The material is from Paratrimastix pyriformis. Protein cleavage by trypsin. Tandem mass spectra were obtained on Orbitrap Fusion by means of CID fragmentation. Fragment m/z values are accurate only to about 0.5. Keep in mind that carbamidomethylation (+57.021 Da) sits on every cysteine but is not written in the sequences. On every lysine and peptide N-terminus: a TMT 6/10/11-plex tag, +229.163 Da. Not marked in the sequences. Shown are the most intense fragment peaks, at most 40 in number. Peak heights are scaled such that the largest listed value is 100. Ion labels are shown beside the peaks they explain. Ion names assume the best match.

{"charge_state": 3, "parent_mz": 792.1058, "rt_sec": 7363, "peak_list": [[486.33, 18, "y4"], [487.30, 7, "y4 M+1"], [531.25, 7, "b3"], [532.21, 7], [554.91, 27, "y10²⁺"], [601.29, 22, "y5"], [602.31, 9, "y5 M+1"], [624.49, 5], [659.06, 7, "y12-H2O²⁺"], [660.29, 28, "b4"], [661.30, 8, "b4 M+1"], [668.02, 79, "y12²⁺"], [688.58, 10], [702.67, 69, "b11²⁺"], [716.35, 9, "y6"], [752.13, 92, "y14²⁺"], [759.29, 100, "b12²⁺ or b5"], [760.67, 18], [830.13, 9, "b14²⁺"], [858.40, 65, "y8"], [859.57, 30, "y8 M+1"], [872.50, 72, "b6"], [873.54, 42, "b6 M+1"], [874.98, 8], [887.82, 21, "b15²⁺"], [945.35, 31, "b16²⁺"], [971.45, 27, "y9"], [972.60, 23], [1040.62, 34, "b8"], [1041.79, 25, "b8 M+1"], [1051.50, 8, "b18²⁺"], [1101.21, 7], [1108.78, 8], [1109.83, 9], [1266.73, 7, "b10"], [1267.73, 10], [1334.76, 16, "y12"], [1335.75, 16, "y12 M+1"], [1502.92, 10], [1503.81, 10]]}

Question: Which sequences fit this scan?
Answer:
1. MAVEVLPAPEHLAADDLVVR [0.99]

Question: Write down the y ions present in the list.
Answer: y4, y5, y6, y8, y9, y10, y12 and y14.

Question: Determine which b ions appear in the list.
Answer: b3, b4, b6, b8, b10, b11, b14, b15, b16 and b18.

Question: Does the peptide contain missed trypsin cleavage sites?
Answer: None present.